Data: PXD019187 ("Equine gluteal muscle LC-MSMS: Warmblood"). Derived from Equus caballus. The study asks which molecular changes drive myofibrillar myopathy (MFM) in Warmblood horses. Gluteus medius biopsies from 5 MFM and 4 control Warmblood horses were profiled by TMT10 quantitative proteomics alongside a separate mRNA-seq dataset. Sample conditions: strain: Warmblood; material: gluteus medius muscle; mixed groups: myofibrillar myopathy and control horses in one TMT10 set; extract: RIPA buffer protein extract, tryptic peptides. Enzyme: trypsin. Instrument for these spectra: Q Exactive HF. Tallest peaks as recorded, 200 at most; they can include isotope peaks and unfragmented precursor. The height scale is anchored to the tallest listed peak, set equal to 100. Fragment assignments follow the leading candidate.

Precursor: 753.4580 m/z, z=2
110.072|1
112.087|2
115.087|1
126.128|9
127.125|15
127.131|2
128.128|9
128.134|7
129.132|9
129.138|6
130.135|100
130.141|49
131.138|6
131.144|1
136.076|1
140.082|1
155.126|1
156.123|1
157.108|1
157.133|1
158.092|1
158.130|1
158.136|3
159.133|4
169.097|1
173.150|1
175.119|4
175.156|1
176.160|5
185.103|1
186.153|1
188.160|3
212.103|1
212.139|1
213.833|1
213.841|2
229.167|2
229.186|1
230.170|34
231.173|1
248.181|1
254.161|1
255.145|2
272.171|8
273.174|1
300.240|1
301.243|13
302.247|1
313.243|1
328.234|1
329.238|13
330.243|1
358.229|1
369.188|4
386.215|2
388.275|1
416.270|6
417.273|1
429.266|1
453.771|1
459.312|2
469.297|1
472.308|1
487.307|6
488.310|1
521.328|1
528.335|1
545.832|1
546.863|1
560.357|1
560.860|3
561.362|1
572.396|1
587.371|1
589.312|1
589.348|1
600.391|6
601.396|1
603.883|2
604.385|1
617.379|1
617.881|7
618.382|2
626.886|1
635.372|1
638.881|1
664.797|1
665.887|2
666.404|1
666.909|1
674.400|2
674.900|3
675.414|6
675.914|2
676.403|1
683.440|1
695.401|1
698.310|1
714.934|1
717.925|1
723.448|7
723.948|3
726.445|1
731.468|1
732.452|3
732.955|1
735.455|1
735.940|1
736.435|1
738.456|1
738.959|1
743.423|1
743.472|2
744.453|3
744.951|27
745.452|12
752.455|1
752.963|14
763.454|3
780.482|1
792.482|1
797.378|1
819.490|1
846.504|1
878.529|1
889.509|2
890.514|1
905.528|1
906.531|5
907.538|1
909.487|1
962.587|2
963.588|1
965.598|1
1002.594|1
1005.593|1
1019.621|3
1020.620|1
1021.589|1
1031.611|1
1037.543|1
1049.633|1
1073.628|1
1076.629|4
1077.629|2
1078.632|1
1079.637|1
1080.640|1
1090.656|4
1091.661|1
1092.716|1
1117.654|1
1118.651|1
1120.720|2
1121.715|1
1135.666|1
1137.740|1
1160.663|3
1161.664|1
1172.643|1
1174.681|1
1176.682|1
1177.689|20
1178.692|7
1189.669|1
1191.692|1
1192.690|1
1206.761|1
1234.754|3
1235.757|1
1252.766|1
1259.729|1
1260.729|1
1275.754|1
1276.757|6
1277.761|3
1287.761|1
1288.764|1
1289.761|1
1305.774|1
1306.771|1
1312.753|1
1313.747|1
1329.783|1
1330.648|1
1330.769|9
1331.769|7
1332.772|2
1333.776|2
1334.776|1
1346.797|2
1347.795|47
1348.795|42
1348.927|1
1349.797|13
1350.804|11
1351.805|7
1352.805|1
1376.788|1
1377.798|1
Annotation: 112.087 R-NH3 immonium, 126.128 reporter, 127.125 reporter, 127.131 reporter, 128.128 reporter, 128.134 reporter, 129.132 reporter, 129.138 reporter, 130.135 reporter, 130.141 reporter, 131.138 reporter, 131.144 reporter, 136.076 Y immonium, 157.108 y1-H2O, 158.092 y1-NH3, 175.119 y1, 212.103 internal-NP, 230.170 intact tag, 231.173 intact tag iso1, 254.161 y2-H2O, 255.145 y2-NH3, 272.171 y2, 273.174 y2 iso1, 301.243 a1, 302.247 a1 iso1, 329.238 b1, 330.243 b1 iso1, 369.188 y3-NH3, 386.215 y3, 388.275 a2, 416.270 b2, 417.273 b2 iso1, 453.771 y5²⁺, 459.312 a3, 469.297 b3-H2O, 472.308 internal-K(tmt)N, 487.307 b3, 488.310 b3 iso1, 521.328 internal-YK(tmt), 545.832 y7²⁺, 560.860 b6²⁺, 561.362 b6²⁺ iso1, 572.396 a4, 589.348 y8²⁺, 600.391 b4, 601.396 b4 iso1, 617.881 b7²⁺, 618.382 b7²⁺ iso1, 635.372 internal-YK(tmt)N, 666.404 b8²⁺, 666.909 b8²⁺ iso1, 726.445 y4-NH3, 735.455 a5, 743.472 y4, 744.453 prec-H2O²⁺, 744.951 prec-NH3²⁺, 745.452 prec-NH3²⁺ iso1, 763.454 b5, 889.509 y5-NH3, 890.514 y5-NH3 iso1, 906.531 y5, 907.538 y5 iso1, 1002.594 y6-NH3, 1019.621 y6, 1020.620 y6 iso1, 1073.628 y7-NH3, 1090.656 y7, 1091.661 y7 iso1, 1092.716 a6, 1120.720 b6, 1121.715 b6 iso1, 1160.663 y8-NH3, 1161.664 y8-NH3 iso1, 1177.689 y8, 1178.692 y8 iso1, 1206.761 a7, 1234.754 b7, 1235.757 b7 iso1
Best hit: (tmt)-VSALYK(tmt)NPR (confident)
Mods: a TMT 6/10/11-plex tag on the N-terminus and a TMT 6/10/11-plex tag on K6
Monoisotopic mass: 1504.9131 Da
Precursor mass error: -7.8 ppm
Bonds covered: 8 of 8
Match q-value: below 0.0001
Measured neutral mass: 1504.901 Da
Stretches of unproven order: none